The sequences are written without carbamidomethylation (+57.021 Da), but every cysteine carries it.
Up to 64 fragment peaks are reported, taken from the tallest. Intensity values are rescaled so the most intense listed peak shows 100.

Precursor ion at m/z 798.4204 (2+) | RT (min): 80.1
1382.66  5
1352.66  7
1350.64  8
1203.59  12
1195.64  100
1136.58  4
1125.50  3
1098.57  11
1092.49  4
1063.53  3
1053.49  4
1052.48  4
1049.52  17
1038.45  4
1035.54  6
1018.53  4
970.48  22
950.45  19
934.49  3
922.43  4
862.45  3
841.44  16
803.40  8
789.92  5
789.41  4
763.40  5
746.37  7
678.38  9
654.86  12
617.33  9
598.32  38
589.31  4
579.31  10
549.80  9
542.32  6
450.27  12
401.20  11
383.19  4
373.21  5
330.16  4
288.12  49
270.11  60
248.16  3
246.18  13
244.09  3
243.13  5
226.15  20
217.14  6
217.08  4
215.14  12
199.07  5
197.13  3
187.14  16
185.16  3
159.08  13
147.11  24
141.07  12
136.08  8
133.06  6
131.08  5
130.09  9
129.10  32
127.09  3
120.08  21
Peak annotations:
m/z 120.08: Imm-F
m/z 129.10: y1-H2O
m/z 130.09: y1-NH3
m/z 131.08: a2
m/z 136.08: Imm-Y
m/z 141.07: b2-H2O
m/z 147.11: y1
m/z 159.08: b2
m/z 199.07: internal-SE-H2O
m/z 215.14: internal-EL-CO
m/z 217.08: internal-SE
m/z 226.15: internal-PK
m/z 243.13: internal-EL
m/z 246.18: y2
m/z 270.11: b3-H2O
m/z 288.12: b3
m/z 373.21: a4
m/z 383.19: b4-H2O
m/z 401.20: b4
m/z 450.27: y4
m/z 549.80: y9(2+)
m/z 579.31: y5
m/z 589.31: y10-H2O(2+)
m/z 598.32: y10(2+)
m/z 617.33: internal-PKEYV
m/z 654.86: y11(2+)
m/z 678.38: y6
m/z 746.37: internal-PKEYVE
m/z 789.41: p-H2O(2+)
m/z 789.92: p-H2O(2+)+i
m/z 841.44: y7
m/z 970.48: y8
m/z 1195.64: y10
m/z 1203.59: b11
Interpretation: ASELPKEYVEGFVK
P(correct): 0.99
Monoisotopic mass: 1594.8243 Da
Precursor mass error: +1.2 ppm
Cleavages seen: 12 of 13
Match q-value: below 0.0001
From protein: Leucine--tRNA ligase (leuS, A0ABM5M0D6)
Location: 690-703

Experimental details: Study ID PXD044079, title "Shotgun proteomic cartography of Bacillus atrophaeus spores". Origin (species): Bacillus atrophaeus ATCC 9372. Sample details: strain: ATCC 9372; material: spores; extract: SDS-PAGE single band, trypsin digest. Digestion: trypsin. Instrument = Q Exactive HF.